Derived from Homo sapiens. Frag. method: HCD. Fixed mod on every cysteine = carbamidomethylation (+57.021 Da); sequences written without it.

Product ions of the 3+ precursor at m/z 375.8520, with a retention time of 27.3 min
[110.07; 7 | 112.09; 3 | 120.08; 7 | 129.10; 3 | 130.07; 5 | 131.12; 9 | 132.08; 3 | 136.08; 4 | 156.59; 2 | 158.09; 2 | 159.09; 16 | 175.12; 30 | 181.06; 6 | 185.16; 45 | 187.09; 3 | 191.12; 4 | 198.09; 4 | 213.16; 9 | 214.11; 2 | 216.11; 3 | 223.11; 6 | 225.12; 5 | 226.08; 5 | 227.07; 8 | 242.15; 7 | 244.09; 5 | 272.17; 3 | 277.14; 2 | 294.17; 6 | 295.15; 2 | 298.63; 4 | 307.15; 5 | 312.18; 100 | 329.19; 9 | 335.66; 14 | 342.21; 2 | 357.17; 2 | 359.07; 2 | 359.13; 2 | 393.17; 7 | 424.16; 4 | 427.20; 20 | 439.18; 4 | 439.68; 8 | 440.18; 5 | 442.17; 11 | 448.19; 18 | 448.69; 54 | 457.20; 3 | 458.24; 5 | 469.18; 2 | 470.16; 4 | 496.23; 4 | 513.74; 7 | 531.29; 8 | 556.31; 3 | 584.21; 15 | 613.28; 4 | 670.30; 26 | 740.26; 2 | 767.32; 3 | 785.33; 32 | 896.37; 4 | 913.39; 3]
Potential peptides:
1) VLQDGWDHR, 0.99
Molecular formula: C49H72N16O15 | Precursor mass error: -1.9 ppm | Organism: Homo sapiens | Precursor neutral mass: 1124.534 Da
Labelled peaks: 175.12 y1+, 312.18 y2+, 156.59 y2++, 427.20 y3+, 214.11 y3++, 613.28 y4+, 307.15 y4++, 670.30 y5+, 335.66 y5++, 785.33 y6+, 393.17 y6++, 913.39 y7+, 457.20 y7++, 513.74 y8++, 213.16 b2+, 158.09 y1-NH3+, 294.17 y2-H2O+, 295.15 y2-NH3+, 298.63 y4-NH3++, 767.32 y6-H2O+, 896.37 y7-NH3+, 448.19 y7-H2O++, 448.69 y7-NH3++, 185.16 a2+, 242.15 internal-LQ, 357.17 internal-LQD, 359.13 internal-DGW, 110.07 H immonium, 112.09 R-NH3 immonium, 159.09 W immonium